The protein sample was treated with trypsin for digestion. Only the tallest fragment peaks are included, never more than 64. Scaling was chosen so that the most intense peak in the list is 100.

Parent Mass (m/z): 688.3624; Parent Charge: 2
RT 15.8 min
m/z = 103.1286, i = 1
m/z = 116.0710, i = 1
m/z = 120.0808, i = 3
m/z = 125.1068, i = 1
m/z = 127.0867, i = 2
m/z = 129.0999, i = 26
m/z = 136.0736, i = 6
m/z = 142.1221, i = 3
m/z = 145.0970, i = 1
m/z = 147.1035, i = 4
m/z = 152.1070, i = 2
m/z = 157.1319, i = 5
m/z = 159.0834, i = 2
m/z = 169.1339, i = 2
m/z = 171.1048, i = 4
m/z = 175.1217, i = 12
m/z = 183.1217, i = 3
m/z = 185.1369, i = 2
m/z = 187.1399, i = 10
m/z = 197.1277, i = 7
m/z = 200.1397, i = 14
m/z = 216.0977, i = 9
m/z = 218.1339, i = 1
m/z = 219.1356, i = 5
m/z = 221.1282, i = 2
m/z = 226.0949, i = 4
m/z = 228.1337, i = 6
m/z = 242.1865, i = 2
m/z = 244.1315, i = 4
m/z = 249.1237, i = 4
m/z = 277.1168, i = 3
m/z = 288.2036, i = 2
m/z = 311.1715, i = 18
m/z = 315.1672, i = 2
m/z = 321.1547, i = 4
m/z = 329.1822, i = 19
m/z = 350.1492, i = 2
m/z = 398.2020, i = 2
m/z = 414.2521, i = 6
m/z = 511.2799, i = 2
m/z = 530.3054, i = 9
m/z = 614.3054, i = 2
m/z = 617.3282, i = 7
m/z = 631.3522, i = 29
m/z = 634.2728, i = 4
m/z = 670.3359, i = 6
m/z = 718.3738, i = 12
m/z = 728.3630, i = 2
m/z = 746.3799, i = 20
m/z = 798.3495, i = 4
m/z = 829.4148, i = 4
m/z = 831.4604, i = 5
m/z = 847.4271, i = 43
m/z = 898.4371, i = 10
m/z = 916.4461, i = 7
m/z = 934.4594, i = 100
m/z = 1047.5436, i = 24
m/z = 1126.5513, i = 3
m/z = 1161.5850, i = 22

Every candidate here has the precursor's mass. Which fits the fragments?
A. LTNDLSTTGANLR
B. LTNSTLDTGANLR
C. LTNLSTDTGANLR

Candidate C.

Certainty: 0.99
Peak assignments: 175.1217 -> y1, 288.2036 -> y2, 530.3054 -> y5, 631.3522 -> y6, 746.3799 -> y7, 847.4271 -> y8, 934.4594 -> y9, 1047.5436 -> y10, 1161.5850 -> y11, 329.1822 -> b3, 728.3630 -> y7-H2O, 829.4148 -> y8-H2O, 916.4461 -> y9-H2O, 197.1277 -> b2-H2O, 311.1715 -> b3-H2O, 200.1397 -> int NL-CO, 216.0977 -> int TN, 228.1337 -> int NL, 315.1672 -> int NLS